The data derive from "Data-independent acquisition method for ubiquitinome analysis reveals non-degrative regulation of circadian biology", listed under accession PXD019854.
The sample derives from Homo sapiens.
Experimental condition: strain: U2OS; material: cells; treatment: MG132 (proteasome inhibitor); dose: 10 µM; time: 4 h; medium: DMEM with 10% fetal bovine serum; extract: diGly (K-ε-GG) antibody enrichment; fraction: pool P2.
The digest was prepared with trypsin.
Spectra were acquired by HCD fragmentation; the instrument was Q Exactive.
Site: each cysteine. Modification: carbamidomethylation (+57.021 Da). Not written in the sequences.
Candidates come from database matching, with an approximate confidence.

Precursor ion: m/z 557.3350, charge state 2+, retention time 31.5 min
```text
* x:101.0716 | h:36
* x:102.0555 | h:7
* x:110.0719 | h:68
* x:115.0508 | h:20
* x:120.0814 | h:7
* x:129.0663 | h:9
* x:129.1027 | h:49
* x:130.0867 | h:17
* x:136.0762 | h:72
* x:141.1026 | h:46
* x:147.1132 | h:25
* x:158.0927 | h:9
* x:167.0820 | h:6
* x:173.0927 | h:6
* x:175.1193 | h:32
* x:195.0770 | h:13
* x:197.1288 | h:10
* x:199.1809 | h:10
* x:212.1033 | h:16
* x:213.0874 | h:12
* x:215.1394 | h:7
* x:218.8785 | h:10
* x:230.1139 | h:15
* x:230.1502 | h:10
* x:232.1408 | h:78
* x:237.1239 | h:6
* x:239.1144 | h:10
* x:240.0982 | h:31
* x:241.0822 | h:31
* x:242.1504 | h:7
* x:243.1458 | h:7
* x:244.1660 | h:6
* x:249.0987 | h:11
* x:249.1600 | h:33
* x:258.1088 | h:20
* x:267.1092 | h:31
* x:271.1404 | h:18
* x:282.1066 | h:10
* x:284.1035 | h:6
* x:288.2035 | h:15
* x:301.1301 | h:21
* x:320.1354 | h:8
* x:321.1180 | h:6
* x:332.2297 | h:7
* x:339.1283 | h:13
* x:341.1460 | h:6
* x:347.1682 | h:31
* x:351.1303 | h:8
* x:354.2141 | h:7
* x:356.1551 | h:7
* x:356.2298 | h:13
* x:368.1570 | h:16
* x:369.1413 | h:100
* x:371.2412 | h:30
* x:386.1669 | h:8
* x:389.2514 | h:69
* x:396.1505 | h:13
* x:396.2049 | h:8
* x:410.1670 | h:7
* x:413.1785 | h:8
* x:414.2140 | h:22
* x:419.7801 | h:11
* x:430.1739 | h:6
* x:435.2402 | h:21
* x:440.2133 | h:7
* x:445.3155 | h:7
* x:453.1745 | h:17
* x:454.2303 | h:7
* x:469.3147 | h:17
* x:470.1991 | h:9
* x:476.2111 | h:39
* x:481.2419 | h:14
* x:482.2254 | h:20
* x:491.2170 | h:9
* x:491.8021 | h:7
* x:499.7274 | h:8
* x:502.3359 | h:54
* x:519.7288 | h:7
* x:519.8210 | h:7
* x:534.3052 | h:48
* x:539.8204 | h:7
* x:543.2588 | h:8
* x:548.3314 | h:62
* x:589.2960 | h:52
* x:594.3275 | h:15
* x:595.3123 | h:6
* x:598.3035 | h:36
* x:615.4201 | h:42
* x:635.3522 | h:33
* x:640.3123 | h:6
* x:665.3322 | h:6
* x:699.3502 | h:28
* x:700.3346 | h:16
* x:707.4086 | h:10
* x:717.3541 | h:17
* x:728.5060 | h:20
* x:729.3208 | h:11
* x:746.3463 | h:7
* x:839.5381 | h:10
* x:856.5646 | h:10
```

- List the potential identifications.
  QEQLLLK(gg)K
Estimated confidence: firm

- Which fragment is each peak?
  a1 (101.0716), E immonium (102.0555), y1-H2O (129.1027), y1-NH3 (130.0867), y1 (147.1132), a2 (230.1139), b2-H2O (240.0982), b2-NH3 (241.0822), b2 (258.1088), b3-H2O (368.1570), b3-NH3 (369.1413), y2-H2O (371.2412), b3 (386.1669), y2 (389.2514), int. LLK(gg) (469.3147), b4-H2O (481.2419), b4-NH3 (482.2254), y3 (502.3359), p-H2O 2+ (548.3314), b5-H2O (594.3275), b5-NH3 (595.3123), y4 (615.4201), b6-H2O (707.4086), y5 (728.5060), y6-NH3 (839.5381), y6 (856.5646)

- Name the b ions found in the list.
  b2 and b3.

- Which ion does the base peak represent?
  The peak at m/z 369.1413 is assigned to b3-NH3, which represents the first 3 residues (QEQ), charge 1+ after loss of ammonia.

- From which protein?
  Signal transducer and activator of transcription 1-alpha/beta (STAT1, P42224), residues 194 to 201.

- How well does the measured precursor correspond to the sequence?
  The error is +0.1 ppm, given a calculated m/z of 557.3350.